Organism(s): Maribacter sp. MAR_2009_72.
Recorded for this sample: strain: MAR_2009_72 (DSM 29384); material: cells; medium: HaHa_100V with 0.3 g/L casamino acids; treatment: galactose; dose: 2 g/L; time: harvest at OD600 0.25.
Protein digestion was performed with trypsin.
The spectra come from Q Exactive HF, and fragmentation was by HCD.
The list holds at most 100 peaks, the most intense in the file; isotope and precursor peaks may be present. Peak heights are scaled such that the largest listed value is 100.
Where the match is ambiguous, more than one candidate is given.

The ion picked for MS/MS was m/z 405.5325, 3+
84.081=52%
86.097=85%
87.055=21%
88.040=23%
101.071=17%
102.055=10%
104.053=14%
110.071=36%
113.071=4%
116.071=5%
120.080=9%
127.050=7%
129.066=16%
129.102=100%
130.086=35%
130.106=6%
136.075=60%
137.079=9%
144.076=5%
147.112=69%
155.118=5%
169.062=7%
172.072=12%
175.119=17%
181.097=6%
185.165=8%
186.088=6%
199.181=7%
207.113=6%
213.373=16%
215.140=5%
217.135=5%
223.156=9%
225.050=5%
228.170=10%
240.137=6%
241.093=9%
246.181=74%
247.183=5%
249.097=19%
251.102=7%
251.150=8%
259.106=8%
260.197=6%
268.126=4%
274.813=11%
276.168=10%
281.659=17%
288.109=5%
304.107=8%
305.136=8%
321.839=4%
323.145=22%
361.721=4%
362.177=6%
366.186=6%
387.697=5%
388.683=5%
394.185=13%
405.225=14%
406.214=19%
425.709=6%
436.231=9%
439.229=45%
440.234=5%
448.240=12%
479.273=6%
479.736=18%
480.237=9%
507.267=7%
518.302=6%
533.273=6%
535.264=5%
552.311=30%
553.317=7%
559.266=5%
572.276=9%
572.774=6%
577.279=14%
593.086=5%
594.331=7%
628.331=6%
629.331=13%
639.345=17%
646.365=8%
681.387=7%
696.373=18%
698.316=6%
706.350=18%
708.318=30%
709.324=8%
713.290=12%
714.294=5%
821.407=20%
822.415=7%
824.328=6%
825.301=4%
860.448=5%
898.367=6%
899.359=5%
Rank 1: AGQHIMESDVK (very high, 99%)
Chemical formula: C50H83N15O18S
Explained intensity: 53%
Bonds covered: 9 of 10
Observed mass: 1213.576 Da
Order taken from the database: S8-D9
Fragment assignments: 129.10: y1-H2O+, 86.10: Imm-L/I, 246.18: y2+, 147.11: y1+, 84.08: Imm-K-NH3, 110.07: Imm-H, 130.09: y1-NH3+, 708.32: y6+, 88.04: Imm-D, 323.15: internal GQH, 821.41: y7+, 479.74: y8++, 101.07: a2+, 129.07: b2+, 104.05: Imm-M, 577.28: y5+, 394.19: b4+, 448.24: y4+, 102.06: Imm-E, 228.17: y2-H2O+, 572.28: y10++, 436.23: internal GQHI, 480.24: y8++ 13C, 709.32: y6+ 13C, 507.27: b5+, 822.42: y7+ 13C, 366.19: a4+, 479.27: a5+, 130.11: y1-H2O+ 13C, 572.77: y10++ 13C, 559.27: y5-H2O+, 247.18: y2+ 13C